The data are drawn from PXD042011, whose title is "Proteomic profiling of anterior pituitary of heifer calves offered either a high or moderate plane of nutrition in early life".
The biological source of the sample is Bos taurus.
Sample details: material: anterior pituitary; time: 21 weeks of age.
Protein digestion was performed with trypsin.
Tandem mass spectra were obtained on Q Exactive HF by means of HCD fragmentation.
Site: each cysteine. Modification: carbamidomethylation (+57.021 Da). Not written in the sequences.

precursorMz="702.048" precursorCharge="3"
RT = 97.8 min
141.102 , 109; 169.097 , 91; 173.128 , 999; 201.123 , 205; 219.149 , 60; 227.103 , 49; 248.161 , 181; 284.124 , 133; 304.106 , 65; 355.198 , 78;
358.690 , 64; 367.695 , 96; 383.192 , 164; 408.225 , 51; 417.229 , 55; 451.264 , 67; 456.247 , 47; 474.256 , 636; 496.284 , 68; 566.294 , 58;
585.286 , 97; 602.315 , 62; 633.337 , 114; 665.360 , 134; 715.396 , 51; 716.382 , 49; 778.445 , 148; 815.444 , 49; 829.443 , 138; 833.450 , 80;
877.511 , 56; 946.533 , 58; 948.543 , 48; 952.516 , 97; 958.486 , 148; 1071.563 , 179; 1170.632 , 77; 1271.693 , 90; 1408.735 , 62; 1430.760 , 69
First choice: SLPADVIHTVIENLQPETK, probability 0.99
Mods: none
Elemental formula: C93H154N24O31
Share of listed intensity explained: 79%
Backbone bonds with an ion: 11 of 18
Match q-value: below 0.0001
Protein match: Collagen alpha-1(XII) chain (COL12A1, F1N401)
Protein positions: 952-970
Protein's organism: Bos taurus
Precursor neutral mass: 2103.122 Da
Fragment ions: a2 (173.128) | y4 (474.256) | b2 (201.123) | y2 (248.161) | y9 (1071.563) | internal PADV (383.192) | y8 (958.486) | y7 (829.443) | internal PAD (284.124) | internal PADVIH (633.337) | internal PA-CO (141.102) | y17 2+ (952.516) | y5-NH3 (585.286) | internal PA (169.097) | y11 (1271.693) | b8 (833.450) | y10 (1170.632) | internal VIHT (451.264) | y5 (602.315) | y12 (1408.735) | b8 2+ (417.229) | y6 (715.396) | b8-H2O 2+ (408.225) | internal PE (227.103) | b8-H2O (815.444) | y4-H2O (456.247)